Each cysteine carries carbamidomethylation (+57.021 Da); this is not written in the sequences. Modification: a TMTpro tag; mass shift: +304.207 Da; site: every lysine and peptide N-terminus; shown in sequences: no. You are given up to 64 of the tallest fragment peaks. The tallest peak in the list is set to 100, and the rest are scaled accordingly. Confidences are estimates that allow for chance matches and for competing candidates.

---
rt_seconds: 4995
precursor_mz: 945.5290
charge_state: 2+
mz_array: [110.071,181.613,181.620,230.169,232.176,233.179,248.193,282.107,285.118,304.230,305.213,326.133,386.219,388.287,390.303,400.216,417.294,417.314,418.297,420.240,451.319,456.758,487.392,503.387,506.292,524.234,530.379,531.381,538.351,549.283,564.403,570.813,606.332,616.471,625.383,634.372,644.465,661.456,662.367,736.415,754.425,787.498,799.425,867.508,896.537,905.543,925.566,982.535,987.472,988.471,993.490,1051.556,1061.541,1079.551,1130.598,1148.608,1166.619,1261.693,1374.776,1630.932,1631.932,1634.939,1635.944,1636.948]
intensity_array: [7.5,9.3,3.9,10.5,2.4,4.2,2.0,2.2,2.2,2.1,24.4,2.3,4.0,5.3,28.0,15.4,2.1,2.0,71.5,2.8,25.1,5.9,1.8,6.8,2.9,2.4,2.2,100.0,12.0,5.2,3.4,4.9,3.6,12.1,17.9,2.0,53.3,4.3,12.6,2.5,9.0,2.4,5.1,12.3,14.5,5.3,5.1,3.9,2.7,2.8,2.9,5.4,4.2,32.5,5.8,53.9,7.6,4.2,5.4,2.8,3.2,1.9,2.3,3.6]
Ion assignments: intact tag 305.21; a1 390.30; b1 418.30; y1 451.32; a2 503.39; b2 531.38; y2 538.35; a3 616.47; y3 625.38; b3 644.47; y4-H2O 736.42; y4 754.43; y5 867.51; parent-H3PO4²⁺ 896.54; b6-H3PO4 925.57; y6 982.54; y7-H3PO4 1051.56; y8-H3PO4 1148.61; y9-H3PO4 1261.69; y10-H3PO4 1374.78
Peptide: ILIPS[+79.9663]DIESSK
Estimated confidence: 99%
Competing matches: n/a
Formula: C69[13C]14H143N14[15N]4O28P; Calculated monoisotopic mass: 1889.0408 Da; Precursor mass error: +1.4 ppm; Matched intensity: 68%; Protein match: NK-tumor recognition protein (NKTR, P30414); Protein positions: 459-469; Species: Homo sapiens; Residues whose order the peaks leave open: P4-S5

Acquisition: Species sampled: Homo sapiens. Experimental condition: strain: RPE1; material: cells; tmt mix: wild type and Cdh1 mutant, barasertib and untreated. The proteins had been digested by trypsin. The spectra come from Orbitrap Eclipse, and fragmentation was by HCD.